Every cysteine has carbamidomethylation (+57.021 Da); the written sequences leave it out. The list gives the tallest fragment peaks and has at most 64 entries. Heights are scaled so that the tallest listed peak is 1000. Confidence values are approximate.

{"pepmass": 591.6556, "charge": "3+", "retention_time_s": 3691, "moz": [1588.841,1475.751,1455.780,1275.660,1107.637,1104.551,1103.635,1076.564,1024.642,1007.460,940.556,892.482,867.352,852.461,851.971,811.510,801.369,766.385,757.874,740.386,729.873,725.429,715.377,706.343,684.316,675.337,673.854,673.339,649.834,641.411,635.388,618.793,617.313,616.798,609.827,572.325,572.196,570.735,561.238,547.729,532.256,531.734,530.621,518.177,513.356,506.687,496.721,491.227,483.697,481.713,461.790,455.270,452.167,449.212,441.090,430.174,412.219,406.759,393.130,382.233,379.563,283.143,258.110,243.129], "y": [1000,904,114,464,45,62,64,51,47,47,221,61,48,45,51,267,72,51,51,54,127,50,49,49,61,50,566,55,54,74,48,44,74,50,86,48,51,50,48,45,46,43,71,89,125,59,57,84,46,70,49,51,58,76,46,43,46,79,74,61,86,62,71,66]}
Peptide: ALLEAGDYEGLQRLPK, 99%
Cleavages seen: 10 of 15; From protein: Small ribosomal subunit protein uS14 (rpsN, A5FN08); Protein positions: 26-41; Species: Flavobacterium johnsoniae; Order taken from the database: A1-L2, G10-L11, R13-K16
What each peak is:
y4: 513.36
y5: 641.41
y7: 811.51
y8: 940.56
y9: 1103.64
y10^2+: 609.83
y11: 1275.66
y12^2+: 673.85
y13: 1475.75
y14: 1588.84
y13-NH3^2+: 729.87
internal-EAG: 258.11
internal-GLQR: 455.27

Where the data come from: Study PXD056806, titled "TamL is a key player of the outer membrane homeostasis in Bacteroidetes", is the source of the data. The material is from Flavobacterium johnsoniae. The sample: medium: CYE medium. Digest: trypsin. Which instrument? timsTOF Pro.